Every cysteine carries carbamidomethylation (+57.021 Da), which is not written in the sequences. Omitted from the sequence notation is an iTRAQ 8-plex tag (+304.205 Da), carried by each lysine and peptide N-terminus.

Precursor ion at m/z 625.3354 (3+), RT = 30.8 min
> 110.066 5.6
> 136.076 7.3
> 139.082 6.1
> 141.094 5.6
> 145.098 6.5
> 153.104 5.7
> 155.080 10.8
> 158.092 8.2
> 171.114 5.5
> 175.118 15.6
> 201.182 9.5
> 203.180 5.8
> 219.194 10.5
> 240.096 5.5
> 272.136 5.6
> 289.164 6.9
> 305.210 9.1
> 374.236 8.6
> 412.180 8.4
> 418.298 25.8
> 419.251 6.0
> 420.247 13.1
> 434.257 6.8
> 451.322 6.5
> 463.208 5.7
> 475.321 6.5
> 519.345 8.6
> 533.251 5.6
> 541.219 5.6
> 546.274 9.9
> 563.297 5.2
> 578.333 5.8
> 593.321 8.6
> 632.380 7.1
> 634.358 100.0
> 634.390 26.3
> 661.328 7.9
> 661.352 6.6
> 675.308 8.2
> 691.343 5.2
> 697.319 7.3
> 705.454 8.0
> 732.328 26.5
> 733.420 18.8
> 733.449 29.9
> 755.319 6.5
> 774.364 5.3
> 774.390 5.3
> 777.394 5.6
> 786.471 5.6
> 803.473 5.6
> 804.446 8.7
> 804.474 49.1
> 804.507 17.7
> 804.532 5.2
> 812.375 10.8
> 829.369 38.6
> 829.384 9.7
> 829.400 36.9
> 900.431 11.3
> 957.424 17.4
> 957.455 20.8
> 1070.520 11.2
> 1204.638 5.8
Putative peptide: LTDVAIGAPGEQENR
Estimated probability: 0.99
Calculated mass: 1872.9848 Da
Precursor mass error: -0.2 ppm
Explained intensity: 31%
Bond coverage: 11 of 14
Measured neutral mass: 1872.984 Da
Order taken from the database: D3-V4, E11-E13
Peak assignments:
| m/z | ion |
|---|---|
| 158.092 | y1-NH3 |
| 175.118 | y1 |
| 272.136 | y2-NH3 |
| 289.164 | y2 |
| 412.180 | PGEQ internal |
| 418.298 | b1 |
| 519.345 | b2 |
| 675.308 | y5 |
| 732.328 | y6 |
| 733.449 | b4 |
| 786.471 | b5-H2O |
| 804.474 | b5 |
| 829.384 | y7 |
| 900.431 | y8 |
| 957.424 | y9 |
| 1070.520 | y10 |

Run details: Taxonomy: Felis catus. Conditions of this sample: time: 7 days post-infection. Protein cleavage by trypsin. Acquisition was done on TripleTOF 5600.